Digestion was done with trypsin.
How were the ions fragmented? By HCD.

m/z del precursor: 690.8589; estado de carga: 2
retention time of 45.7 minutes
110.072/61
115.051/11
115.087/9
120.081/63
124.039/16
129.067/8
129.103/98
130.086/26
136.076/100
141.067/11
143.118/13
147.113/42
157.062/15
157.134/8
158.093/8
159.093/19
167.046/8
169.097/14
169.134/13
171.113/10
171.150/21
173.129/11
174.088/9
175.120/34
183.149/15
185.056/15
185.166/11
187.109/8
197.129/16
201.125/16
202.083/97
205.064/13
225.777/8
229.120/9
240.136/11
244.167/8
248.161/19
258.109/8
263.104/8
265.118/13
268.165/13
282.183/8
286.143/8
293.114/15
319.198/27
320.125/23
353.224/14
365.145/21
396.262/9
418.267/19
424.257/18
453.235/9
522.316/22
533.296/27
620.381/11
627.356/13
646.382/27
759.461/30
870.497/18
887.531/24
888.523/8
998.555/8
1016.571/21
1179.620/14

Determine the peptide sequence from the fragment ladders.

The uncharged mass of the precursor at m/z 690.8589 (2+) is 1379.703 Da.

y series | from C-terminus | start H2O + H+ (19.018):
y1 147.113: +128.095 = K
y2 248.161: +101.048 = T
y3 319.198: +71.037 = A
y4 418.267: +99.069 = V
y5 533.296: +115.029 = D
y6 646.382: +113.086 = L/I
y7 759.461: +113.079 = L/I
y8 887.531: +128.070 = Q
y9 1016.571: +129.040 = E
y10 1179.620: +163.049 = Y
Intact peptide (MH+) less the final y ion: 201.09 = possibly N + S (order not shown)

The b-ion series, read from the N-terminus, with a start of 1.007 (one proton):
b2 202.083: +201.076 = possibly N + S (order not shown)
b3 365.145: +163.062 = Y

Partial sequence: <gap 201.076>YEQLLDVATK. L is written for L/I.

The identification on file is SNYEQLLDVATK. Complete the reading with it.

- SN: calculated 201.075, observed 201.076
The peptide's calculated mass is 1379.693 Da.

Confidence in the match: 90%
Annotated peaks:
129.103 y1-18
130.086 y1-17
136.076 Imm-Y
143.118 internal VA-28
147.113 y1
171.113 internal VA
174.088 a2
185.056 b2-17
201.125 internal LD-28
202.083 b2
229.120 internal LD
248.161 y2
258.109 internal EQ
265.118 internal YE-28
293.114 internal YE
319.198 y3
365.145 b3
418.267 y4
533.296 y5
646.382 y6
759.461 y7
870.497 y8-17
887.531 y8
998.555 y9-18
1016.571 y9
1179.620 y10